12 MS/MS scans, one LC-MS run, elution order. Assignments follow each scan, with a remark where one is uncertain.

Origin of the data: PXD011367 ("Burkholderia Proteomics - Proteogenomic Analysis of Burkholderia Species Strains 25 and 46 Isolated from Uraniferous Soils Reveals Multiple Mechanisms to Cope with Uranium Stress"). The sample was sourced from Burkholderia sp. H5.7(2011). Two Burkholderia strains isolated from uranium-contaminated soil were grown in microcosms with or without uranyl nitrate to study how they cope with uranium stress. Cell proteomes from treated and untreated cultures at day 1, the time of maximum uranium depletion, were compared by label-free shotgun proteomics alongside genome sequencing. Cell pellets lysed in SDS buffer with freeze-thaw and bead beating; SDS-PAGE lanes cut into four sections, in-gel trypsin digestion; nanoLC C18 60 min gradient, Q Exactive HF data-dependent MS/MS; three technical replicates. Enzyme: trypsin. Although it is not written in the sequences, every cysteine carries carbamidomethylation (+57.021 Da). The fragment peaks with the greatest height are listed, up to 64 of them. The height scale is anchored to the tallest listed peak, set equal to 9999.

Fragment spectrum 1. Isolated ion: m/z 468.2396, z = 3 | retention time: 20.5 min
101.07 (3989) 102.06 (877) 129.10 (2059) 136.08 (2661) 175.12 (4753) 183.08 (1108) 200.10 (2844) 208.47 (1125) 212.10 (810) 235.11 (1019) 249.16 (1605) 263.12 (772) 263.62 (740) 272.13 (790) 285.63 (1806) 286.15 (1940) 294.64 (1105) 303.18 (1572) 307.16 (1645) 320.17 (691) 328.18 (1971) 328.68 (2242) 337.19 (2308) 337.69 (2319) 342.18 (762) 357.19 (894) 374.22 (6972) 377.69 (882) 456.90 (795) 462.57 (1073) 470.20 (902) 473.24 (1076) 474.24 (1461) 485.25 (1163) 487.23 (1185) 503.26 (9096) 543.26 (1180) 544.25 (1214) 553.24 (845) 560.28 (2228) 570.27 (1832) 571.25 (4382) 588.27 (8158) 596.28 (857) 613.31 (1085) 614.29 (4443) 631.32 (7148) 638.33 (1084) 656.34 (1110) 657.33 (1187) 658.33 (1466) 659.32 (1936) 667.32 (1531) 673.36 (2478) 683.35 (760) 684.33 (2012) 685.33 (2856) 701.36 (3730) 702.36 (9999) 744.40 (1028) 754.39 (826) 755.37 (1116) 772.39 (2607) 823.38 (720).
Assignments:
* 175.12 = y(1)
* 303.18 = y(2)
* 374.22 = y(3)
* 503.26 = y(4)
* 631.32 = y(5)
* 702.36 = y(6)
* 487.23 = b(4)
* 588.27 = b(5)
* 294.64 = b(5)^2
* 701.36 = b(6)
* 772.39 = b(7)
* 286.15 = y(2)-NH3
* 357.19 = y(3)-NH3
* 485.25 = y(4)-H2O
* 613.31 = y(5)-H2O
* 614.29 = y(5)-NH3
* 307.16 = y(5)-H2O^2
* 685.33 = y(6)-NH3
* 470.20 = b(4)-NH3
* 235.11 = b(4)-H2O^2
* 570.27 = b(5)-H2O
* 571.25 = b(5)-NH3
* 285.63 = b(5)-H2O^2
* 683.35 = b(6)-H2O
* 684.33 = b(6)-NH3
* 342.18 = b(6)-H2O^2
* 754.39 = b(7)-H2O
* 755.37 = b(7)-NH3
* 377.69 = b(7)-H2O^2
* 101.07 = a(1)
* 560.28 = a(5)
* 673.36 = a(6)
* 744.40 = a(7)
* 200.10 = AQ internal
* 102.06 = Imm-E
Hits:
1. QSRDTIAQEAQR, 0.99
Share of listed intensity explained: 72%
Residues whose order the peaks leave open: Q1-D4

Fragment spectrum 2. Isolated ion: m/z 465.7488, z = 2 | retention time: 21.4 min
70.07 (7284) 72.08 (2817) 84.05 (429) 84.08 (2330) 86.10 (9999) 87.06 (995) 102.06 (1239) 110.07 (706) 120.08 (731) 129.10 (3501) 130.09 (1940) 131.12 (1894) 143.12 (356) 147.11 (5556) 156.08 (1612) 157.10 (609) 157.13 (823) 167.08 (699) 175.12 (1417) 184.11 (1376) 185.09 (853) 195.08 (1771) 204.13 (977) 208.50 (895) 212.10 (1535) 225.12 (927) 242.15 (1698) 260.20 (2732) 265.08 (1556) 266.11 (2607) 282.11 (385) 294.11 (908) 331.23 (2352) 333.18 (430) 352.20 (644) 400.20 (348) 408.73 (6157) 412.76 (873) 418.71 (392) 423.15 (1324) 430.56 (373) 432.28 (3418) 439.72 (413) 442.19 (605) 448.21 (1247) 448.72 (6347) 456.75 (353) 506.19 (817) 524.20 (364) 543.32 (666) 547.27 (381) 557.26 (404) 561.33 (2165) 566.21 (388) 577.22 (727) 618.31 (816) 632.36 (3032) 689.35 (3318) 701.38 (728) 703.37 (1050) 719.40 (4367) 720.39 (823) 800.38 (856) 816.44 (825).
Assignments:
* 147.11 = y(1)
* 260.20 = y(2)
* 331.23 = y(3)
* 432.28 = y(4)
* 561.33 = y(5)
* 632.36 = y(6)
* 719.40 = y(7)
* 816.44 = y(8)
* 408.73 = y(8)^2
* 212.10 = b(2)
* 129.10 = y(1)-H2O
* 130.09 = y(1)-NH3
* 543.32 = y(5)-H2O
* 701.38 = y(7)-H2O
* 195.08 = b(2)-NH3
* 282.11 = b(3)-NH3
* 87.06 = a(1)
* 184.11 = a(2)
* 456.75 = precursor-H2O^2
* 157.10 = PS-CO internal
* 167.08 = PS-H2O internal
* 185.09 = PS internal
* 557.26 = PSAETA internal
* 70.07 = Imm-P
* 84.05 = Imm-E-H2O
* 84.08 = Imm-K-NH3
* 86.10 = Imm-L/I
* 102.06 = Imm-E
Hits:
1. NPSAETAIK, 0.99
Share of listed intensity explained: 61%
Residues whose order the peaks leave open: none
Likely also present: LQAAVDEGK (2+), giving y(2) 204.13, b(2) 242.15, y(3) 333.18, y(4) 448.21, y(5) 547.27, y(6) 618.31, y(7) 689.35

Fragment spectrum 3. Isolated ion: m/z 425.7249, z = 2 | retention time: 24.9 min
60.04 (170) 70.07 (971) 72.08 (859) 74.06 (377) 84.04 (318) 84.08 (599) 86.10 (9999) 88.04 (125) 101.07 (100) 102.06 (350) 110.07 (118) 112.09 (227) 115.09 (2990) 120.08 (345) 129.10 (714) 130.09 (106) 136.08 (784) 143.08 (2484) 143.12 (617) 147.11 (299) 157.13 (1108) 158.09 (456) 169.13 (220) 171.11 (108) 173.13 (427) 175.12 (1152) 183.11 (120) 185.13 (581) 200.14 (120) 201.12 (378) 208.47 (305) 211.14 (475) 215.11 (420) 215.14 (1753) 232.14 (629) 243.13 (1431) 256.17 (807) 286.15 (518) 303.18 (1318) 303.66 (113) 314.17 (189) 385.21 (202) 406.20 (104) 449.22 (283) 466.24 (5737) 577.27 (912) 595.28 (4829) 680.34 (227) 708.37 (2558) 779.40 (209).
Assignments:
* 175.12 = y(1)
* 232.14 = y(2)
* 303.18 = y(3)
* 466.24 = y(4)
* 595.28 = y(5)
* 708.37 = y(6)
* 779.40 = y(7)
* 143.08 = b(2)
* 256.17 = b(3)
* 385.21 = b(4)
* 158.09 = y(1)-NH3
* 215.11 = y(2)-NH3
* 286.15 = y(3)-NH3
* 449.22 = y(4)-NH3
* 577.27 = y(5)-H2O
* 115.09 = a(2)
* 157.13 = AI-CO internal
* 185.13 = AI internal
* 215.14 = IE-CO internal
* 243.13 = IE internal
* 314.17 = AIE internal
* 406.20 = IEY internal
* 84.04 = Imm-E-H2O
* 86.10 = Imm-L/I
* 102.06 = Imm-E
* 112.09 = Imm-R-NH3
* 136.08 = Imm-Y
Hits:
1. AAIEYAGR, 0.50
2. AALEYAGR, 0.50

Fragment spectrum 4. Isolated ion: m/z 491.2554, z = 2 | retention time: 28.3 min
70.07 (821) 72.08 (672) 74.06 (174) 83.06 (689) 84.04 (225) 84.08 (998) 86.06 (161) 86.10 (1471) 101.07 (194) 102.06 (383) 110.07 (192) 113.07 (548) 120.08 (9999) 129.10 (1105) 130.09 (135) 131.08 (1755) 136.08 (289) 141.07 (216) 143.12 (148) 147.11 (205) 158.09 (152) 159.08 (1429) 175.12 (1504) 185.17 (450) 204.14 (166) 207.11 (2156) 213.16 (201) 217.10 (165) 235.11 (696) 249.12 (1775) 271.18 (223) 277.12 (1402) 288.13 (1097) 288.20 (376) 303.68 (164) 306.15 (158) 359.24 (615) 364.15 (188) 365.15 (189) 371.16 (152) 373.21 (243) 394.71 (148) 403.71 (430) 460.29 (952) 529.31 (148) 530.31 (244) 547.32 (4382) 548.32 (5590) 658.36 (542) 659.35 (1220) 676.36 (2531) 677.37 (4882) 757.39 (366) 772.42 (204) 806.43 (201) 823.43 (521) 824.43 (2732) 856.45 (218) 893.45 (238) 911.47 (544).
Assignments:
* 175.12 = y(1)
* 288.20 = y(2)
* 359.24 = y(3)
* 460.29 = y(4)
* 547.32 = y(5)
* 676.36 = y(6)
* 823.43 = y(7)
* 159.08 = b(2)
* 306.15 = b(3)
* 158.09 = y(1)-NH3
* 271.18 = y(2)-NH3
* 529.31 = y(5)-H2O
* 658.36 = y(6)-H2O
* 141.07 = b(2)-H2O
* 288.13 = b(3)-H2O
* 131.08 = a(2)
* 207.11 = SF-CO internal
* 217.10 = SF-H2O internal
* 235.11 = SF internal
* 249.12 = FE-CO internal
* 277.12 = FE internal
* 364.15 = SFE internal
* 373.21 = STAL internal
* 74.06 = Imm-T
* 84.04 = Imm-E-H2O
* 86.10 = Imm-L/I
* 102.06 = Imm-E
* 120.08 = Imm-F
Hits:
1. ASFESTALR, 0.99
Share of listed intensity explained: 59%
Residues whose order the peaks leave open: A1-S2

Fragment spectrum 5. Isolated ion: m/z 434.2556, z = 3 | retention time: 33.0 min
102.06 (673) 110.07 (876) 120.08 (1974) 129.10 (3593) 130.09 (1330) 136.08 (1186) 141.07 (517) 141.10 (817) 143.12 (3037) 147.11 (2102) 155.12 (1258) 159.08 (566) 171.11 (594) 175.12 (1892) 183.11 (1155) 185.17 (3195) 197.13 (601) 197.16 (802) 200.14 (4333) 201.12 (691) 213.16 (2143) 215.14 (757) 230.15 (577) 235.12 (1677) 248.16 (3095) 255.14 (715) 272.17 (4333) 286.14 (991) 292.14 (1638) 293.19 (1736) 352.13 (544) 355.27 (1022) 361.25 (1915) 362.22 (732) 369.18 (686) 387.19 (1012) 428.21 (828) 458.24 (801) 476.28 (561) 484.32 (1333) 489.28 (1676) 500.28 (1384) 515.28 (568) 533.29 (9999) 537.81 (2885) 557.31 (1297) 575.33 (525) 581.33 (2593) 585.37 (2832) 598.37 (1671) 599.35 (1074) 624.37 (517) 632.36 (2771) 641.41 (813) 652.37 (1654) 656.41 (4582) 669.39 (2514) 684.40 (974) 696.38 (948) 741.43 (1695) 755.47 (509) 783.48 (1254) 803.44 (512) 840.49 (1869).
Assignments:
* 147.11 = y(1)
* 248.16 = y(2)
* 361.25 = y(3)
* 476.28 = y(4)
* 533.29 = y(5)
* 632.36 = y(6)
* 355.27 = b(3)
* 484.32 = b(4)
* 669.39 = b(6)
* 129.10 = y(1)-H2O
* 130.09 = y(1)-NH3
* 230.15 = y(2)-H2O
* 515.28 = y(5)-H2O
* 581.33 = b(5)-NH3
* 652.37 = b(6)-NH3
* 286.14 = GDL internal
* 387.19 = GDLT internal
* 428.21 = IENA internal
* 102.06 = Imm-E
Hits:
1. KIIENAVGDLTK, 0.99
Share of listed intensity explained: 37%
Residues whose order the peaks leave open: K1-I3, N5-A6

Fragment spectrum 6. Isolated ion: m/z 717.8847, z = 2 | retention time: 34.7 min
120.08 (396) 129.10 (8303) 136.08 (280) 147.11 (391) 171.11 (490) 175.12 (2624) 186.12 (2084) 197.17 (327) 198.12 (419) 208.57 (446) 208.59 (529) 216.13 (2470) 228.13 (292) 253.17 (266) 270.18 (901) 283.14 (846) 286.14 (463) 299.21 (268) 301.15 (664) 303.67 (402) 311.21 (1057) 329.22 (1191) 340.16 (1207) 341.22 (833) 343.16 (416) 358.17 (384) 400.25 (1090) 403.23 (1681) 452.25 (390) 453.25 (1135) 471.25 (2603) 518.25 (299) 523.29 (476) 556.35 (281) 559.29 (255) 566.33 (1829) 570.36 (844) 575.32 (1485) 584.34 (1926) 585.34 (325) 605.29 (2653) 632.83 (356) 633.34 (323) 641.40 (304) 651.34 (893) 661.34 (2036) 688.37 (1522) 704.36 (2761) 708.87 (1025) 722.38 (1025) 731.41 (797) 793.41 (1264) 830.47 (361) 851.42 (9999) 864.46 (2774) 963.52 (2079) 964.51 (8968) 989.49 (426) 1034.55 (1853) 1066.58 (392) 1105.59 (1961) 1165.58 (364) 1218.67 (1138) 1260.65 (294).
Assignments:
* 175.12 = y(1)
* 403.23 = y(3)
* 518.25 = y(4)
* 605.29 = y(5)
* 704.36 = y(6)
* 851.42 = y(7)
* 964.51 = y(8)
* 575.32 = y(10)^2
* 632.83 = y(11)^2
* 661.34 = y(12)^2
* 171.11 = b(2)
* 286.14 = b(3)
* 343.16 = b(4)
* 471.25 = b(5)
* 584.34 = b(6)
* 731.41 = b(7)
* 830.47 = b(8)
* 1260.65 = b(12)
* 453.25 = b(5)-H2O
* 566.33 = b(6)-H2O
* 708.87 = precursor-H2O^2
* 186.12 = GK internal
* 299.21 = GKI internal
* 358.17 = GDGK internal
* 120.08 = Imm-F
Hits:
1. IGDGKIFVSDVER, 0.99
Share of listed intensity explained: 54%
Residues whose order the peaks leave open: V11-E12

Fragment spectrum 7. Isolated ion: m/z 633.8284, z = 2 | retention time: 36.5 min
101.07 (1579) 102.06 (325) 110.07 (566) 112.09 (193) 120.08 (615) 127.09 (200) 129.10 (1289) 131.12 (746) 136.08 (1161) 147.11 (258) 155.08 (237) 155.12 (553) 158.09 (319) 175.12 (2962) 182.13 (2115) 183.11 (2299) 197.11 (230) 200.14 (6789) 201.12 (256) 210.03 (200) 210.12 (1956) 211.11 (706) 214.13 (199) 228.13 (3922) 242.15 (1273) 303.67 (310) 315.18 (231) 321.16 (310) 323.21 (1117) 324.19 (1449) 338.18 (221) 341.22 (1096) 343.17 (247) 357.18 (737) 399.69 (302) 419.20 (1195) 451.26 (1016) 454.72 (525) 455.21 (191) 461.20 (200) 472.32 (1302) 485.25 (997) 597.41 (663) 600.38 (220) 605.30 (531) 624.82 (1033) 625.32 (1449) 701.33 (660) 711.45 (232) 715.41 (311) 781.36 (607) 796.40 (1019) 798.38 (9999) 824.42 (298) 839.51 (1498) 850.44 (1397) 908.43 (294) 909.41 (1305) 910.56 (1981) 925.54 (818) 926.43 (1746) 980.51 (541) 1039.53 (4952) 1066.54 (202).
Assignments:
* 175.12 = y(1)
* 338.18 = y(2)
* 485.25 = y(3)
* 701.33 = y(5)
* 798.38 = y(6)
* 399.69 = y(6)^2
* 926.43 = y(7)
* 1039.53 = y(8)
* 228.13 = b(2)
* 341.22 = b(3)
* 158.09 = y(1)-NH3
* 321.16 = y(2)-NH3
* 781.36 = y(6)-NH3
* 908.43 = y(7)-H2O
* 909.41 = y(7)-NH3
* 454.72 = y(7)-H2O^2
* 455.21 = y(7)-NH3^2
* 210.12 = b(2)-H2O
* 211.11 = b(2)-NH3
* 323.21 = b(3)-H2O
* 324.19 = b(3)-NH3
* 451.26 = b(4)-H2O
* 101.07 = a(1)
* 200.14 = a(2)
* 624.82 = precursor-H2O^2
* 625.32 = precursor-NH3^2
* 242.15 = LQ internal
* 461.20 = PSEF internal
* 102.06 = Imm-E
* 112.09 = Imm-R-NH3
* 120.08 = Imm-F
* 136.08 = Imm-Y
Hits:
1. QVLQPSEFYR, 0.99
Share of listed intensity explained: 69%
Residues whose order the peaks leave open: Q1-V2, S6-E7

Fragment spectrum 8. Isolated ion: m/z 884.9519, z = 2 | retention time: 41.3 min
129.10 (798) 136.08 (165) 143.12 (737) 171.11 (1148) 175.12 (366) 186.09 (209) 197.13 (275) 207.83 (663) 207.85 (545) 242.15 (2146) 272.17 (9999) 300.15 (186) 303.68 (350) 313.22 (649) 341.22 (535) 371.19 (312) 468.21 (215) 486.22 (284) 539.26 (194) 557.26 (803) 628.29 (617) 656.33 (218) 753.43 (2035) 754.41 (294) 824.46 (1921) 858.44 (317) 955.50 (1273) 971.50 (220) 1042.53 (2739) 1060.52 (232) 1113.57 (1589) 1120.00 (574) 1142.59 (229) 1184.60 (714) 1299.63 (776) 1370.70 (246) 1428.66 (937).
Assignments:
* 175.12 = y(1)
* 272.17 = y(2)
* 753.43 = y(7)
* 824.46 = y(8)
* 955.50 = y(9)
* 1042.53 = y(10)
* 1113.57 = y(11)
* 1184.60 = y(12)
* 1299.63 = y(13)
* 171.11 = b(2)
* 242.15 = b(3)
* 341.22 = b(4)
* 656.33 = b(7)
* 143.12 = a(2)
* 313.22 = a(4)
* 300.15 = AVE internal
* 371.19 = AAVE internal
Hits:
1. VAAVEDAASMAPIVGDPR, 0.99
Share of listed intensity explained: 77%
Residues whose order the peaks leave open: V1-A2, P12-D16

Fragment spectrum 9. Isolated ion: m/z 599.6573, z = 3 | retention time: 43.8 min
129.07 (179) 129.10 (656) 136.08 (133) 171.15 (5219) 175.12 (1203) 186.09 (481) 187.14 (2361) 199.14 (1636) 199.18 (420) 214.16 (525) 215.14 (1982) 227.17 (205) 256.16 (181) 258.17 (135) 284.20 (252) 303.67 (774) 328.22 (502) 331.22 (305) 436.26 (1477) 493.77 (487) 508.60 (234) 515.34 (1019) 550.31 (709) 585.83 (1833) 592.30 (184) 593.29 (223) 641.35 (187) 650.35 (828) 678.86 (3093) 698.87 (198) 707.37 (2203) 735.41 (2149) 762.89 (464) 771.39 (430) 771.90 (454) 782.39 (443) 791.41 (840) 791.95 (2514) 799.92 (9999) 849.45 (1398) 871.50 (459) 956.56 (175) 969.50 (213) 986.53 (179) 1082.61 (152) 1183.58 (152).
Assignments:
* 175.12 = y(1)
* 331.22 = y(2)
* 515.34 = y(4)
* 258.17 = y(4)^2
* 436.26 = y(8)^2
* 986.53 = y(9)
* 493.77 = y(9)^2
* 550.31 = y(10)^2
* 585.83 = y(11)^2
* 650.35 = y(12)^2
* 707.37 = y(13)^2
* 799.92 = y(15)^2
* 849.45 = y(16)^2
* 199.14 = b(2)
* 256.16 = b(3)
* 969.50 = y(9)-NH3
* 1082.61 = y(10)-NH3
* 641.35 = y(12)-H2O^2
* 698.87 = y(13)-NH3^2
* 762.89 = y(14)-NH3^2
* 791.41 = y(15)-NH3^2
* 171.15 = a(2)
* 186.09 = GQ internal
Hits:
1. VVGQNEAIDAVADAIRR, 0.99
Share of listed intensity explained: 63%
Residues whose order the peaks leave open: A10-D13, A14-I15

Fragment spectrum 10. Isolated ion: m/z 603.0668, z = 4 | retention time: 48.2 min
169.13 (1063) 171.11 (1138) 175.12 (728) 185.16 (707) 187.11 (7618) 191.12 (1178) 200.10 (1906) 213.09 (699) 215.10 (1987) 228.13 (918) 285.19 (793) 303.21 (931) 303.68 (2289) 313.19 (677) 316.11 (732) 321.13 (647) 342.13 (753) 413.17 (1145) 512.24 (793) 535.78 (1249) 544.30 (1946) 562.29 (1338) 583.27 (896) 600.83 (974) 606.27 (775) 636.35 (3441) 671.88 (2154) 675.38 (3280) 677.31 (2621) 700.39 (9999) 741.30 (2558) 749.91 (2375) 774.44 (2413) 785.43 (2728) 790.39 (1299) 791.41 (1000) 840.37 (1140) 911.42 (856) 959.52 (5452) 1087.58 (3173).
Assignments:
* 303.21 = y(2)
* 562.29 = y(5)
* 675.38 = y(6)
* 774.44 = y(7)
* 959.52 = y(9)
* 1087.58 = y(10)
* 544.30 = y(10)^2
* 600.83 = y(11)^2
* 636.35 = y(12)^2
* 671.88 = y(13)^2
* 700.39 = y(14)^2
* 749.91 = y(15)^2
* 785.43 = y(16)^2
* 215.10 = b(2)
* 741.30 = b(7)
* 840.37 = b(8)
* 911.42 = b(9)
* 535.78 = y(10)-NH3^2
* 187.11 = a(2)
* 171.11 = AV internal
* 200.10 = GAA internal
* 213.09 = PD internal
* 228.13 = QV internal
* 313.19 = AIQ internal
* 316.11 = DEA internal
* 413.17 = PDEA internal
* 583.27 = PDEAVA internal
Hits:
1. DVNPDEAVAVGAAIQGQVLSGDRK, 0.99
Share of listed intensity explained: 81%
Residues whose order the peaks leave open: D1-V2, N3-A7, G16-Q17, S20-D22, R23-K24

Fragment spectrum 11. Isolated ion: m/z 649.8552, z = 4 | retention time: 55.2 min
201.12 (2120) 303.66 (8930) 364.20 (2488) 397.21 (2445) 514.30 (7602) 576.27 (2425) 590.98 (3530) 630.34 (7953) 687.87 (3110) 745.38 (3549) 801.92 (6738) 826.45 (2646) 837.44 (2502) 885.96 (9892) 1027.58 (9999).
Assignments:
* 576.27 = y(6)
* 1027.58 = y(10)
* 514.30 = y(10)^2
* 687.87 = y(13)^2
* 745.38 = y(14)^2
* 801.92 = y(15)^2
* 837.44 = y(16)^2
* 885.96 = y(17)^2
* 590.98 = y(17)^3
* 630.34 = b(6)
* 364.20 = b(7)^2
* 826.45 = b(8)
* 201.12 = SL internal
* 397.21 = PALD internal
Hits:
1. EKATSLPVPALDAFEPLLKGTGEGR, 0.90
Share of listed intensity explained: 88%
Residues whose order the peaks leave open: E1-L6, A13-E15, P16-K19, G20-R25

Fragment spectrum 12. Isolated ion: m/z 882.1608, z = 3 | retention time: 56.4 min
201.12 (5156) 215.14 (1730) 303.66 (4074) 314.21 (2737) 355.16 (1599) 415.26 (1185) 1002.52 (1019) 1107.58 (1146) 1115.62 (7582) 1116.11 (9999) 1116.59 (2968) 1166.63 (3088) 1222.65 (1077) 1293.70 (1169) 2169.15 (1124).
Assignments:
* 1222.65 = y(11)
* 1293.70 = y(12)
* 1115.62 = y(21)^2
* 201.12 = b(2)
* 314.21 = b(3)
* 415.26 = b(4)
* 215.14 = LT internal
* 355.16 = PEQ internal
Hits:
1. SLLTPEQIAAAQKANLESLFGLTTK, 0.60